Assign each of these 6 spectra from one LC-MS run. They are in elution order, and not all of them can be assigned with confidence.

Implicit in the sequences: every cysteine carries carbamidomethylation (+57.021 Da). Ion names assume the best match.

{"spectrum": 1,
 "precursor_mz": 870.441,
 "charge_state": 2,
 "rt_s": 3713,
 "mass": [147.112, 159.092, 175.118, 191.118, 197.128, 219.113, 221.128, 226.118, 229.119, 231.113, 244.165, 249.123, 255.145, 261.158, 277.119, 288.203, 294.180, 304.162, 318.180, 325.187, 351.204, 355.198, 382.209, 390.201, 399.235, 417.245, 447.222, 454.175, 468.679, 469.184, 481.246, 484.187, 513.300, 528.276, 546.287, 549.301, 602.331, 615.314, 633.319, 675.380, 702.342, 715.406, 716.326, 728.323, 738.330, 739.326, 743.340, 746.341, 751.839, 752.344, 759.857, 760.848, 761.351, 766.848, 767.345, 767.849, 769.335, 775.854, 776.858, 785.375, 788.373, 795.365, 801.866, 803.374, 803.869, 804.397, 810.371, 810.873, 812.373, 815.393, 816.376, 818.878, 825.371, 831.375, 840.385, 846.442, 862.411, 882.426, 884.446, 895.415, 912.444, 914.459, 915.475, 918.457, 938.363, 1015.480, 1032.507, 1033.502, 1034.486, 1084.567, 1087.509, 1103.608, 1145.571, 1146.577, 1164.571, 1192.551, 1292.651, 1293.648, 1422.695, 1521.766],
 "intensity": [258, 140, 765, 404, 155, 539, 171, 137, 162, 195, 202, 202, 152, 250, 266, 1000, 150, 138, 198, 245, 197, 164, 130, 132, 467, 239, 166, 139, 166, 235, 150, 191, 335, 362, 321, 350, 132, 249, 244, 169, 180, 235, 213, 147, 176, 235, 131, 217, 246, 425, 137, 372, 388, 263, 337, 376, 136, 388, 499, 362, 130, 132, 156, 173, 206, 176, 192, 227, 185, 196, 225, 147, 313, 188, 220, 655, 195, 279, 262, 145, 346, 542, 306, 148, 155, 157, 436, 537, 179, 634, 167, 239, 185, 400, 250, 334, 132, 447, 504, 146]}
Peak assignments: [(175.118, "y1"), (191.118, "a2"), (219.113, "b2"), (304.162, "y2"), (318.180, "b3"), (447.222, "b4"), (702.342, "y11-H2O^2+"), (804.397, "b7-NH3"), (918.457, "y7"), (1015.480, "y8-NH3"), (1032.507, "y8"), (1033.502, "y8 isotope"), (1145.571, "y9"), (1146.577, "y9 isotope"), (1292.651, "y10"), (1293.648, "y10 isotope")]
Call: AFVEFLNDEIKEER picked at isotope +1 [0.90]
Calculated monoisotopic mass: 1737.8574 Da; Intensity explained: 19%; Cleavages seen: 8 of 13; Protein: Complement component 1 Q subcomponent-binding protein, mitochondrial (LOC113908288, A0A6J2AZV3); Observed mass: 1738.867 Da (M+1 peak)

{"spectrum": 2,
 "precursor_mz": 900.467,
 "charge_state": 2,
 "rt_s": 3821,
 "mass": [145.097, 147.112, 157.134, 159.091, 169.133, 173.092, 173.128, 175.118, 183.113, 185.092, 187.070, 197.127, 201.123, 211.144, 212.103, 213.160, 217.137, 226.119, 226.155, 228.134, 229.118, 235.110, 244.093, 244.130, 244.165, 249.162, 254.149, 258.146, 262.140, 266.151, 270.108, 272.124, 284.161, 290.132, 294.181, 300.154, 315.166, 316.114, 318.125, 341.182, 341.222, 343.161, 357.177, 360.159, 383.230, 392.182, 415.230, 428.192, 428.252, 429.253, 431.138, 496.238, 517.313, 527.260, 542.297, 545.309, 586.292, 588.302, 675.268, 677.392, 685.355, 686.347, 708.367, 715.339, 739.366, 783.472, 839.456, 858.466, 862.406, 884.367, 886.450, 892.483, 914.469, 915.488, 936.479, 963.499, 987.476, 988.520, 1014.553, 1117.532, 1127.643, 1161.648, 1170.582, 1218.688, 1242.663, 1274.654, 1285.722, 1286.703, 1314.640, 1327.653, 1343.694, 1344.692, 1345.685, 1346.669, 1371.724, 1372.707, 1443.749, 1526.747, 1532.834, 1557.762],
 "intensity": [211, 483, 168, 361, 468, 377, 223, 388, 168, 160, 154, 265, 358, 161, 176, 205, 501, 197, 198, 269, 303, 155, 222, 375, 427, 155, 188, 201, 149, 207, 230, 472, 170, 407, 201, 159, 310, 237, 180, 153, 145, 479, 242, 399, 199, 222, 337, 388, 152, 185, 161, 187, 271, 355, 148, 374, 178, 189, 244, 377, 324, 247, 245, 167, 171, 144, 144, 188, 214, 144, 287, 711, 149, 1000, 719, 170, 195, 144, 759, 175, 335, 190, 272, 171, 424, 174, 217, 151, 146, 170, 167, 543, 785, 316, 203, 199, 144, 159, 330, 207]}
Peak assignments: [(147.112, "y1"), (244.130, "a3"), (272.124, "b3"), (315.166, "a4"), (343.161, "b4"), (415.230, "y4"), (586.292, "y6"), (715.339, "y7"), (862.406, "y8"), (1343.694, "y13"), (1344.692, "y13 isotope"), (1345.685, "y13 2nd isotope")]
Call: VGDAIPSVVVFEGNPGNK picked at isotope +1 [0.80]
Observed mass: 1798.919 Da (M+1 peak)

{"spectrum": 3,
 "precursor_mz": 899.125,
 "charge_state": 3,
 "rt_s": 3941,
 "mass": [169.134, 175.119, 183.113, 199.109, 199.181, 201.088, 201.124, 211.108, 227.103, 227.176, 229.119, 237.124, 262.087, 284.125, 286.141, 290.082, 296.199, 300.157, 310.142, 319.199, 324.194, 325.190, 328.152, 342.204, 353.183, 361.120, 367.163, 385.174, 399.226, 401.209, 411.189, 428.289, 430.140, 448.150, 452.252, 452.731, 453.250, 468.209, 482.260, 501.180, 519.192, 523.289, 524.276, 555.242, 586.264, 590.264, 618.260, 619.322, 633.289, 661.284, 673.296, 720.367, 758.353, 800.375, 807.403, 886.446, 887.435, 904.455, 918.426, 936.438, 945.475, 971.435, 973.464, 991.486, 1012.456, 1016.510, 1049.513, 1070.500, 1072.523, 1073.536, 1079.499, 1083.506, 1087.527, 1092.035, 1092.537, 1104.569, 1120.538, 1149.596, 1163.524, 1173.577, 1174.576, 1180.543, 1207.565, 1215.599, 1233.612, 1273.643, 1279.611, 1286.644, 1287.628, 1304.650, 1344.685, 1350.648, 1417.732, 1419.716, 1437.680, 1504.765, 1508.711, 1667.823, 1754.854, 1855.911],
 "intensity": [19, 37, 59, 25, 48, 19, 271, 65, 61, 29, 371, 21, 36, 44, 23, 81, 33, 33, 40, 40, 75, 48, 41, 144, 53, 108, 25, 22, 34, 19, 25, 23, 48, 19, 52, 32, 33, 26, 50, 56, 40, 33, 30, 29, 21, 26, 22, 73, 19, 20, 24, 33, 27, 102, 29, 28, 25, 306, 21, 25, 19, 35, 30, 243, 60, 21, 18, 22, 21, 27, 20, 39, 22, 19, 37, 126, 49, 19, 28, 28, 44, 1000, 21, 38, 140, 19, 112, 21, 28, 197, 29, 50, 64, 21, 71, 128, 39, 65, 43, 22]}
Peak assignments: [(199.109, "int(PE-CO)"), (199.181, "int(IL-CO)"), (201.088, "int(AE)"), (201.124, "a2"), (211.108, "b2-H2O"), (227.103, "int(PE)"), (227.176, "int(IL)"), (229.119, "b2"), (284.125, "int(GPE)"), (286.141, "int(PST)"), (310.142, "int(PET-H2O)"), (319.199, "y3"), (324.194, "b3-H2O"), (328.152, "int(PET)"), (342.204, "b3"), (385.174, "int(GPET)"), (452.731, "y8^2+"), (482.260, "y4"), (586.264, "int(PSTHY)"), (619.322, "y5"), (720.367, "y6"), (807.403, "y7"), (886.446, "y8-H2O"), (887.435, "y8-NH3"), (904.455, "y8"), (973.464, "y9-H2O"), (991.486, "y9"), (1083.506, "y20-NH3^2+"), (1092.035, "y20^2+"), (1092.537, "y20^2+ isotope"), (1104.569, "y10"), (1120.538, "y21^2+"), (1215.599, "y11-H2O"), (1233.612, "y11"), (1286.644, "y12-H2O"), (1287.628, "y12-NH3"), (1304.650, "y12"), (1417.732, "y13"), (1504.765, "y14"), (1667.823, "y15"), (1754.854, "y16"), (1855.911, "y17")]
Call: EVILGPETTSYSLAELSPSTHYTAK picked at isotope +1 [0.99]
Calculated monoisotopic mass: 2693.3436 Da; Intensity explained: 51%; Cleavages seen: 19 of 24; Protein: Tenascin (TNC, A0A6P9EX31); Observed mass: 2694.353 Da (M+1 peak)

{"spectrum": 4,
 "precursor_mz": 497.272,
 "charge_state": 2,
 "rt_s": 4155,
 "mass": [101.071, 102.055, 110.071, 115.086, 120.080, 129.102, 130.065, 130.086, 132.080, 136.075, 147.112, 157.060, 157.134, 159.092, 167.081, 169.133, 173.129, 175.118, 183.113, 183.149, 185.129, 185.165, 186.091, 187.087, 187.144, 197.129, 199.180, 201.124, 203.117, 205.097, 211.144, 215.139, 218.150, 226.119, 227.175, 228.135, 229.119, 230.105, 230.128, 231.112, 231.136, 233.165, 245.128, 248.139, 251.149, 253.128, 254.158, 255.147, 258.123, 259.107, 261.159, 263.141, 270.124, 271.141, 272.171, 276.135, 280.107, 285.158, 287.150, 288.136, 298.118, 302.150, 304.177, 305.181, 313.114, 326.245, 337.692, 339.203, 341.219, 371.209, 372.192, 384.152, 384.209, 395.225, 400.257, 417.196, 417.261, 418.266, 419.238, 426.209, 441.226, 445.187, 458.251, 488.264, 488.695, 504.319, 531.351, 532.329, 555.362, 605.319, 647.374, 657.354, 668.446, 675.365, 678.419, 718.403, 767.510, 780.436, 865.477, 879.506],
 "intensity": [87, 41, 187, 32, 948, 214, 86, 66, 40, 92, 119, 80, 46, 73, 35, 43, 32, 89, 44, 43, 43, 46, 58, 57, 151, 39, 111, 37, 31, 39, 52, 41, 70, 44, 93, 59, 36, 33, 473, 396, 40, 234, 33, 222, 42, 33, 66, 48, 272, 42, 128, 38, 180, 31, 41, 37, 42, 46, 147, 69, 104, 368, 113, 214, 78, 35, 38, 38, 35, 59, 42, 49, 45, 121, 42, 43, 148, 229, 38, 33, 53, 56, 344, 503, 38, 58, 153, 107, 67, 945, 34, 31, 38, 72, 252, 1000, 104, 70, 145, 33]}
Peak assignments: [(101.071, "a1"), (120.080, "imm(F)"), (159.092, "imm(W)"), (187.087, "y1-H2O"), (205.097, "y1"), (233.165, "int(FL-CO)"), (248.139, "a2"), (258.123, "b2-H2O"), (259.107, "b2-NH3"), (261.159, "int(FL)"), (276.135, "b2"), (302.150, "y2"), (304.177, "int(FR)"), (337.692, "b5-H2O^2+"), (371.209, "b3-H2O"), (372.192, "b3-NH3"), (395.225, "b6^2+"), (417.261, "int(LFR)"), (441.226, "y3-NH3"), (458.251, "y3"), (488.264, "precursor-H2O^2+"), (605.319, "y4"), (675.365, "b5-NH3"), (718.403, "y5"), (865.477, "y6")]
Call: QFLFRPW [0.99]
Calculated monoisotopic mass: 992.5232 Da; Intensity explained: 50%; Cleavages seen: 6 of 6; Protein: Ubiquitin-like modifier-activating enzyme 1 (UBA1, A0A6J2E4P4); Observed mass: 992.529 Da

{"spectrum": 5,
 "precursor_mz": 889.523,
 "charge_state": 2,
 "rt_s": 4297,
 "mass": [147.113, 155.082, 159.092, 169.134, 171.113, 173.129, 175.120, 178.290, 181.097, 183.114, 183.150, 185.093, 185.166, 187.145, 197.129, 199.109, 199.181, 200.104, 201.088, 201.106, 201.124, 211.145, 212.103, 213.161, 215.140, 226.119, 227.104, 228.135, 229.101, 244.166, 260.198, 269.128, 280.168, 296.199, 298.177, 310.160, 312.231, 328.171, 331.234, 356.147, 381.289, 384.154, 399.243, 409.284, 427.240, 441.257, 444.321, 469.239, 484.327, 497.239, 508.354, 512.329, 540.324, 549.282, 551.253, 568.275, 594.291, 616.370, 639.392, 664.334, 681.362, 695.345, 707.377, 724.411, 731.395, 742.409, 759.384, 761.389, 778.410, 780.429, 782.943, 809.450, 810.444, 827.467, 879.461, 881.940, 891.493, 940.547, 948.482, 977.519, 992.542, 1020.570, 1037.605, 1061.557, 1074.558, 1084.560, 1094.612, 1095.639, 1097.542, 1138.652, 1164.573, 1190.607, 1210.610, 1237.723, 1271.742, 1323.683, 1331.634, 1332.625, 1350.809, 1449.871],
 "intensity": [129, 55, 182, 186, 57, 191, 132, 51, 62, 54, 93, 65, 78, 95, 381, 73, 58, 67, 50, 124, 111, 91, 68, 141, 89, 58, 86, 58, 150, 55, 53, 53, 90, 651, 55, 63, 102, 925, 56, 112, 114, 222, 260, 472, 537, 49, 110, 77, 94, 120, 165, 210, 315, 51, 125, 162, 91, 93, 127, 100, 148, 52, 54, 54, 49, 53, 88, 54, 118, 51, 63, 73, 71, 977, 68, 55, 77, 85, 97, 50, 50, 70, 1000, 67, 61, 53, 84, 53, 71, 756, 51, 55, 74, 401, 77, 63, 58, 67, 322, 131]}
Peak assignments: [(147.113, "y1"), (169.134, "int(PV-CO)"), (171.113, "int(TP-CO)"), (173.129, "int(VT-CO)"), (181.097, "int(TP-H2O)"), (183.114, "int(VT-H2O)"), (183.150, "int(PL-CO)"), (185.166, "int(VL-CO)"), (197.129, "int(PV)"), (199.109, "int(TP)"), (201.106, "a2"), (201.124, "int(VT)"), (211.145, "int(PL)"), (212.103, "int(PN)"), (213.161, "int(VL)"), (229.101, "b2"), (260.198, "y2"), (269.128, "int(PNG)"), (280.168, "int(VTP-H2O)"), (296.199, "int(PVV)"), (298.177, "int(VTP)"), (310.160, "b3-H2O"), (312.231, "int(VVL)"), (328.171, "b3"), (331.234, "y3"), (384.154, "int(PNGD)"), (399.243, "a4"), (409.284, "int(PVVL)"), (427.240, "b4"), (444.321, "y4"), (497.239, "int(PNGDL)"), (508.354, "int(PVVLV)"), (512.329, "a5"), (540.324, "b5"), (568.275, "int(PNGDLA)"), (594.291, "int(PLPNGD)"), (616.370, "y6"), (639.392, "b6"), (809.450, "y8-H2O"), (810.444, "y8-NH3"), (827.467, "y8"), (940.547, "y9"), (1020.570, "y10-NH3"), (1037.605, "y10"), (1138.652, "y11"), (1237.723, "y12"), (1350.809, "y13"), (1449.871, "y14")]
Call: MPVVLVTPLPNGDLALK picked at isotope +1 [0.99]
Calculated monoisotopic mass: 1776.0219 Da; Intensity explained: 74%; Cleavages seen: 13 of 16; Protein: Lipocalin-like 1 protein isoform X1 (LCNL1, A0A6J2ERZ8); Observed mass: 1777.031 Da (M+1 peak)

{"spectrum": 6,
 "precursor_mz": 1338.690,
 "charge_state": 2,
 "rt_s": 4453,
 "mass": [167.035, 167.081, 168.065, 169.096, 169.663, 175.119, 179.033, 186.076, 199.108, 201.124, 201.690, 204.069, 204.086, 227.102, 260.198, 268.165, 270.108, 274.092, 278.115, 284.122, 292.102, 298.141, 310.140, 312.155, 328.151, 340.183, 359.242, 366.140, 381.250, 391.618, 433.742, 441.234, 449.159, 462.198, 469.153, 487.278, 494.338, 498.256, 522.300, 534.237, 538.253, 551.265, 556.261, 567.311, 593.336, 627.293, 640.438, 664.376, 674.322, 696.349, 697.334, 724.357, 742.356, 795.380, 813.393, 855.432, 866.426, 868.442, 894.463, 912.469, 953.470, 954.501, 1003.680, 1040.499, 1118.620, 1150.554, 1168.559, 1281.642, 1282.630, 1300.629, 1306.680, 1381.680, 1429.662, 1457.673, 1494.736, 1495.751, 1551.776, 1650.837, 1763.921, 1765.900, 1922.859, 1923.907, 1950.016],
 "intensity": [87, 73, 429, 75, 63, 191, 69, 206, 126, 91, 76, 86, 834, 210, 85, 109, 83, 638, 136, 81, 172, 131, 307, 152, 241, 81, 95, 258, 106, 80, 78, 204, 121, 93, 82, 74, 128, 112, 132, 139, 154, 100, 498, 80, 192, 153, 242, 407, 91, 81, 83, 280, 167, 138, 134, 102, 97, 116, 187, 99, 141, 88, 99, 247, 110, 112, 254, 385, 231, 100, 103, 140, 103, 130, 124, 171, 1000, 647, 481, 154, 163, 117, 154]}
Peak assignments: [(175.119, "y1"), (268.165, "b3"), (298.141, "int(APE)"), (310.140, "int(PET-H2O)"), (328.151, "int(PET)"), (359.242, "y3"), (441.234, "int(PETI)"), (498.256, "b5"), (522.300, "y4"), (556.261, "int(PETID)"), (593.336, "y5"), (664.376, "y6"), (795.380, "b8-H2O"), (813.393, "b8"), (866.426, "y8"), (894.463, "b9-H2O"), (912.469, "b9"), (953.470, "y9"), (1040.499, "y10"), (1150.554, "y11-H2O"), (1168.559, "y11"), (1281.642, "y12"), (1494.736, "y14"), (1495.751, "y14 isotope"), (1551.776, "y15"), (1650.837, "y16"), (1763.921, "y17"), (1950.016, "y19")]
Call: VAPETIDSVIVGNVIQSSSDAAYLAR picked at isotope +1 [0.90]
Calculated monoisotopic mass: 2674.3814 Da; Intensity explained: 46%; Cleavages seen: 18 of 25; Protein: 3-ketoacyl-CoA thiolase, mitochondrial (ACAA2, A0A6J2BLK4); Observed mass: 2675.365 Da (M+1 peak)

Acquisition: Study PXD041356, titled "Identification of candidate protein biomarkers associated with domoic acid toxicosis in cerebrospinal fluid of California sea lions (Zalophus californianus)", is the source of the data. Origin (species): Zalophus californianus. Recorded for this sample: material: cerebrospinal fluid; setting: stranded animals in rehabilitation, collected post-mortem. Proteins were digested with trypsin. Spectrometer: Orbitrap Fusion Lumos.